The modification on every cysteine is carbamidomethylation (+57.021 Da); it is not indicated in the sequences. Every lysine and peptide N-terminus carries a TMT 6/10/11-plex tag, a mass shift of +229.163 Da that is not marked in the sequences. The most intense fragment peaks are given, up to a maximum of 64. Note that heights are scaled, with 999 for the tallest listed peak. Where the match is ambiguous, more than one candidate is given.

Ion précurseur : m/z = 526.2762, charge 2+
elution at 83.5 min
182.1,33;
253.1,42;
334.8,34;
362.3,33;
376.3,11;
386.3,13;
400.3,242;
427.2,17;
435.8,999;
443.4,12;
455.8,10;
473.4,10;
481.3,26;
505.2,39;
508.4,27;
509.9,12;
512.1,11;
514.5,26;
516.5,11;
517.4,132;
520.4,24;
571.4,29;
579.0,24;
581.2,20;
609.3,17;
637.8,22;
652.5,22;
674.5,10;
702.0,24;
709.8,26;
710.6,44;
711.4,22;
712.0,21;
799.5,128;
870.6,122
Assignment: VNAGPMAY
Probability: 99%
Also possible: none found
Chemical formula: C44[13C]4H75N10[15N]O13S
Calculated monoisotopic mass: 1050.5371 Da
Precursor mass error: +0.7 ppm
Cleavages seen: 5 of 7
Source protein: Dedicator of cytokinesis protein 10 (DOCK10, Q96BY6)
Residues: 2069-2076
Taxon: Homo sapiens
Specificity: one end was not made by the enzyme
Order not shown by the fragments: V1-N2, P5-M6
Annotation: y1 = 182.1; y2 = 253.1; y4 = 481.3; b2 = 443.4; b3 = 514.5; b4 = 571.4; b6 = 799.5; b7 = 870.6; precursor-H2O²⁺ = 517.4

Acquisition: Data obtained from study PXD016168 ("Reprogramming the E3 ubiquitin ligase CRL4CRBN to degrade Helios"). Species sampled: Homo sapiens. Recorded for this sample: run type: fraction series; strain: Jurkat; material: cells; health: T-cell acute lymphoblastic leukemia cell line; time: 4 hours; tmt channels: vehicle (DMSO) x3, ALV1 1 µM, ALV2 1 µM; fraction: 20. Digestion enzyme: trypsin. Mass spectrometer: Orbitrap Fusion Lumos. Fragmentation method: CID. Low-resolution MS/MS; allow 0.5 m/z on fragment masses.